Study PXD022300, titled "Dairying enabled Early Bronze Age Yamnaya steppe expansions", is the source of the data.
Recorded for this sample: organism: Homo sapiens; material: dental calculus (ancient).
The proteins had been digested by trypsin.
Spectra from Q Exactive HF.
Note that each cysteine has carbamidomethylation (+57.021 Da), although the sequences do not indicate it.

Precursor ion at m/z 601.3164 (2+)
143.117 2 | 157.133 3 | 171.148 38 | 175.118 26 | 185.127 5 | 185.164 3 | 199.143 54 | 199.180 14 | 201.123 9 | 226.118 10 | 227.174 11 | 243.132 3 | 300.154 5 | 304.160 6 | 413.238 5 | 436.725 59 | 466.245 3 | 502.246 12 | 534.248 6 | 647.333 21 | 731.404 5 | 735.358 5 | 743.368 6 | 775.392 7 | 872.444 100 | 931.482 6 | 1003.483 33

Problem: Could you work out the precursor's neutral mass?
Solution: 1200.618 Da, which is the difference m/z − 1.00728 multiplied by 2.

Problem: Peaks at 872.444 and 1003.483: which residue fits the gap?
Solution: The gap equals 131.039 and corresponds to methionine (M), which has a residue mass of 131.040.

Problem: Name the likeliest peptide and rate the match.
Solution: VVMPQLTEER, 99%

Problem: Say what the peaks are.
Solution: 872.44 -> y7, 436.73 -> y7 2+, 199.14 -> b2, 171.15 -> a2, 1003.48 -> y8, 175.12 -> y1, 647.33 -> y5, 502.25 -> y8 2+, 226.12 -> internal PQ, 775.39 -> y6, 304.16 -> y2, 534.25 -> y4